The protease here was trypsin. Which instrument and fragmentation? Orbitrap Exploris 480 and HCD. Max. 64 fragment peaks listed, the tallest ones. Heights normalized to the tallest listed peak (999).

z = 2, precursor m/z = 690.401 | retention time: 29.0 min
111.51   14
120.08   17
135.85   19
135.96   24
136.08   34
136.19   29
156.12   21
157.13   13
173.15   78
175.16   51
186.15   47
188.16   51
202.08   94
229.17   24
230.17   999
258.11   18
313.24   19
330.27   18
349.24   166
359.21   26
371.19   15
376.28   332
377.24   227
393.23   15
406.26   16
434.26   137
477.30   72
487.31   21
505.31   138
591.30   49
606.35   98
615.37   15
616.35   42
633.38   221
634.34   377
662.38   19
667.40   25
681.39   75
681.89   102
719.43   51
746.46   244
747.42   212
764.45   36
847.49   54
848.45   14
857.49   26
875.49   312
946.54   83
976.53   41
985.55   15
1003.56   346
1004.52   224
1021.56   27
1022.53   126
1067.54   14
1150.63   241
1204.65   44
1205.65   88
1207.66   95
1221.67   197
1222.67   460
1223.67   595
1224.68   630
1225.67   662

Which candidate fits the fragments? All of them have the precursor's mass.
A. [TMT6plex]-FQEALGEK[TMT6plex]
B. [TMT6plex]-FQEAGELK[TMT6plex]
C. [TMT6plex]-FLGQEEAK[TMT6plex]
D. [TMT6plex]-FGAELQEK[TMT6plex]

D, namely [TMT6plex]-FGAELQEK[TMT6plex]. Per candidate, the matched b and y ions number 8 for A, 7 for B, 4 for C and 12 for D.

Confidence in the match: secure, 99%
Annotated peaks:
Imm-F	120.08
tag ion	230.17
internal GAE	258.11
a1	349.24
internal ELQ	371.19
y1	376.28
b1	377.24
a2	406.26
b2	434.26
a3	477.30
y2-H2O	487.31
y2	505.31
a4	606.35
y3-H2O	615.37
y3-NH3	616.35
y3	633.38
b4	634.34
p-H2O^2	681.39
p-NH3^2	681.89
a5	719.43
y4	746.46
b5	747.42
a6	847.49
y5-H2O	857.49
b6	875.49
y6	946.54
a7	976.53
y7-H2O	985.55
y7	1003.56
b7	1004.52